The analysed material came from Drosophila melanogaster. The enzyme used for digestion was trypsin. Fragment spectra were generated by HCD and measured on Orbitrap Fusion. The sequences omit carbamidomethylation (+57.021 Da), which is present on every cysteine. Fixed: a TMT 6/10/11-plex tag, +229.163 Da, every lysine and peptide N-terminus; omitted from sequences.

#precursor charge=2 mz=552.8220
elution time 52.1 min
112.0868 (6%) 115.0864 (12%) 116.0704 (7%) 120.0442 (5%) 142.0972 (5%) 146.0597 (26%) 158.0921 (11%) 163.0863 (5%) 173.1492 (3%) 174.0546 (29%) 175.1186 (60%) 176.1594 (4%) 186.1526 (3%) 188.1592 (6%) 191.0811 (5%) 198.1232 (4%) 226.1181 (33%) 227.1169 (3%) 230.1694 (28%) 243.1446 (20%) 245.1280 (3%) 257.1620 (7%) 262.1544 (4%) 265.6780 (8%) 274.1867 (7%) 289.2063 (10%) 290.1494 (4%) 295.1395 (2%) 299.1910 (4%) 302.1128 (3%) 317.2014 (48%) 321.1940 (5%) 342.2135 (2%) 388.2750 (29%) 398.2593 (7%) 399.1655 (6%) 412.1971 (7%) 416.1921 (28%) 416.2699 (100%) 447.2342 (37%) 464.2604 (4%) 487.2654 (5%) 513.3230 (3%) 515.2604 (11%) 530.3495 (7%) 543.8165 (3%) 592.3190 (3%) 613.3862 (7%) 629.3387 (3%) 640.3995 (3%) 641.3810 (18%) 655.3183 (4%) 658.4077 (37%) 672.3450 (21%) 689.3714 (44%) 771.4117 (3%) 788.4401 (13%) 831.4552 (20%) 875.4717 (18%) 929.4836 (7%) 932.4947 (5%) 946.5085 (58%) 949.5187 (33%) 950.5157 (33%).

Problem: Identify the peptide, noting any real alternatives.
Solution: SVPQW(+3.99)VR
Chance of being right: 90%

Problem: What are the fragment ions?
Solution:
mz,ion
112.0868,imm(R-NH3)
158.0921,y1-NH3
175.1186,y1
198.1232,int. PQ-CO
226.1181,int. PQ
230.1694,cleaved tag
257.1620,y2-NH3
262.1544,int. W(+3.99)V-CO
274.1867,y2
289.2063,a1
290.1494,int. W(+3.99)V
317.2014,b1
388.2750,a2
398.2593,b2-H2O
416.1921,int. PQW(+3.99)
416.2699,b2
447.2342,y3-NH3
464.2604,y3
513.3230,b3
515.2604,int. VPQW(+3.99)
543.8165,precursor-H2O(2+)
592.3190,y4
613.3862,a4
641.3810,b4
672.3450,y5-NH3
689.3714,y5
771.4117,y6-NH3
788.4401,y6
831.4552,b5

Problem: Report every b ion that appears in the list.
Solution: b1, b2, b3, b4 and b5.

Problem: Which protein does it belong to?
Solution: Large ribosomal subunit protein eL39 (RpL39, O16130), residues 22 to 28.